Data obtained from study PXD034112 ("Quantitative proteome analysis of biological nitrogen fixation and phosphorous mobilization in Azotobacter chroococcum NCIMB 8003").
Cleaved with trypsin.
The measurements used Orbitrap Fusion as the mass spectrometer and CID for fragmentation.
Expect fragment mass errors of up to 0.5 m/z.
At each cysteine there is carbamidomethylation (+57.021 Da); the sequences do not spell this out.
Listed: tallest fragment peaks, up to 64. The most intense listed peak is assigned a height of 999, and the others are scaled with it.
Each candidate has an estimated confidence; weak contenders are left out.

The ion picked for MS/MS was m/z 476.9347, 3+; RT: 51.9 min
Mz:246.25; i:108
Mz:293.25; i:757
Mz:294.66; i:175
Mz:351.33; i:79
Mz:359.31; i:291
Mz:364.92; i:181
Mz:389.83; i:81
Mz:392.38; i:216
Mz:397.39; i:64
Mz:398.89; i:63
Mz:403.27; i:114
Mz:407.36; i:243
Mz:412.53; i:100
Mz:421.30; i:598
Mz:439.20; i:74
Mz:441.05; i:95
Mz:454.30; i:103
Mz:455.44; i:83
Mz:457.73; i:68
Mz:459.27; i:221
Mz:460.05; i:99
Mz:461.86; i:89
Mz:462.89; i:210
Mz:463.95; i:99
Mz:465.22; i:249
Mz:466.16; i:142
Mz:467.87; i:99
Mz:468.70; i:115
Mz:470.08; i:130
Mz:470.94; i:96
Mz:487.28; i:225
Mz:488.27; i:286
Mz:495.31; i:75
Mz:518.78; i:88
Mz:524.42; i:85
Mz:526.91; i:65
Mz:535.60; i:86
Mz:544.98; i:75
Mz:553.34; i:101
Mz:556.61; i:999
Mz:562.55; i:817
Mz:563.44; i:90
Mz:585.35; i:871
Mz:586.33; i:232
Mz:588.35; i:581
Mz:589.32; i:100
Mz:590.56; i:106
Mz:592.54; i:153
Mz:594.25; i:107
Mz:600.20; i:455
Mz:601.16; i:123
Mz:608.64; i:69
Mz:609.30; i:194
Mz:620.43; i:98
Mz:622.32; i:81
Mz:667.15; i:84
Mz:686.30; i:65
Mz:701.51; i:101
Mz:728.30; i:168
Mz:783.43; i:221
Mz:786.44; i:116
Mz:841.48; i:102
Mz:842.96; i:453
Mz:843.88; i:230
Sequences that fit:
  ARAWDQITQLAR (high, 99%)
Mods: none
Molecular formula: C62H101N21O18
Monoisotopic mass: 1427.7633 Da
Explained intensity: 26%
Observed mass: 1427.782 Da
Annotated peaks: y2 246.25; y3 359.31; y4 487.28; y5 588.35; y6 701.51; y6++ 351.33; b5 600.20; b6 728.30; b6++ 364.92; b7 841.48; b7++ 421.30; b9-H2O++ 526.91; b10++ or y10-H2O++ 592.54; y5 isotope 589.32; b5 isotope 601.16